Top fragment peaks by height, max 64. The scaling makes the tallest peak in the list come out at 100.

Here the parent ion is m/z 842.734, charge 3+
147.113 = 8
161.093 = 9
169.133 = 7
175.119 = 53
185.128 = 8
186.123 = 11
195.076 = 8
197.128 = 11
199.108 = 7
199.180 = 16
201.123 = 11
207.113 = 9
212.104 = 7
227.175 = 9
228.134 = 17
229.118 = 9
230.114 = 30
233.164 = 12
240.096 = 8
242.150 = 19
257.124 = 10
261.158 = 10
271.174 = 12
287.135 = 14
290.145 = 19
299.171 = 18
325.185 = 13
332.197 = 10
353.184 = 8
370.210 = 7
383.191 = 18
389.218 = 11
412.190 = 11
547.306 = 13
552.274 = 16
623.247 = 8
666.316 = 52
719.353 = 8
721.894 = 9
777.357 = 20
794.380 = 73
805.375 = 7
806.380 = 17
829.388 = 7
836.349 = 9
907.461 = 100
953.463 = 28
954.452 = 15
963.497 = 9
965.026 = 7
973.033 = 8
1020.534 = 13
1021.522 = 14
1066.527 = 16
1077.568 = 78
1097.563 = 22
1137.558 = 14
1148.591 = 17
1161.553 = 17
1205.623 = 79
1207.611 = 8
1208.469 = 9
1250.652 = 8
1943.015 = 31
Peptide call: SC[Cysteinyl]TVLNVEGDALGAGLLQNYVDR
Probability correct: 85%
Lower-ranked matches: none in contention
PTMs: cysteinylation on C2; Intensity explained: 57%; Protein: Neutral amino acid transporter B(0) (SLC1A5, Q15758); Protein positions: 466-488; Species: Homo sapiens; Observed mass: 2525.180 Da; Residues whose order the peaks leave open: S1-L5, N6-V7, E8-A11
Peak labels:
147.113 = 8 [?]
161.093 = 9 [?]
169.133 = 7 [?]
175.119 = 53 [y1+]
185.128 = 8 [internal AL]
186.123 = 11 [?]
195.076 = 8 [?]
197.128 = 11 [?]
199.108 = 7 [?]
199.180 = 16 [internal LL-CO]
201.123 = 11 [internal TV]
207.113 = 9 [?]
212.104 = 7 [?]
227.175 = 9 [internal LL]
228.134 = 17 [internal LN]
229.118 = 9 [internal VE]
230.114 = 30 [?]
233.164 = 12 [?]
240.096 = 8 [?]
242.150 = 19 [internal LQ]
257.124 = 10 [?]
261.158 = 10 [?]
271.174 = 12 [?]
287.135 = 14 [?]
290.145 = 19 [y2+]
299.171 = 18 [internal LGAG]
325.185 = 13 [?]
332.197 = 10 [?]
353.184 = 8 [?]
370.210 = 7 [?]
383.191 = 18 [?]
389.218 = 11 [y3+]
412.190 = 11 [?]
547.306 = 13 [?]
552.274 = 16 [y4+]
623.247 = 8 [b5+]
666.316 = 52 [y5+]
719.353 = 8 [?]
721.894 = 9 [?]
777.357 = 20 [y6-NH3+]
794.380 = 73 [y6+]
805.375 = 7 [?]
806.380 = 17 [?]
829.388 = 7 [?]
836.349 = 9 [b7+]
907.461 = 100 [y7+]
953.463 = 28 [?]
954.452 = 15 [?]
963.497 = 9 [?]
965.026 = 7 [?]
973.033 = 8 [?]
1020.534 = 13 [y8+]
1021.522 = 14 [?]
1066.527 = 16 [?]
1077.568 = 78 [y9+]
1097.563 = 22 [?]
1137.558 = 14 [?]
1148.591 = 17 [y10+]
1161.553 = 17 [?]
1205.623 = 79 [y11+]
1207.611 = 8 [?]
1208.469 = 9 [b11+]
1250.652 = 8 [?]
1943.015 = 31 [?]

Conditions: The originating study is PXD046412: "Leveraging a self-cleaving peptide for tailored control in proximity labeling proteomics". The sample was prepared from Homo sapiens. The study tests a T2A self-cleaving peptide and a non-cleavable mutant as matched controls for TurboID proximity labeling, so that the protein of interest is present in both experimental and control setups. It is applied to find interactors of the glucocorticoid receptor and the SARS-CoV-2 nucleocapsid and NSP7 proteins in doxycycline-inducible human cells. Recorded for this sample: material: cells; extract: streptavidin pull-down of biotinylated proteins. Proteins were cut into peptides with trypsin. Source instrument: Q Exactive HF. Charge deconvolution was applied to those fragments whose charge was readable.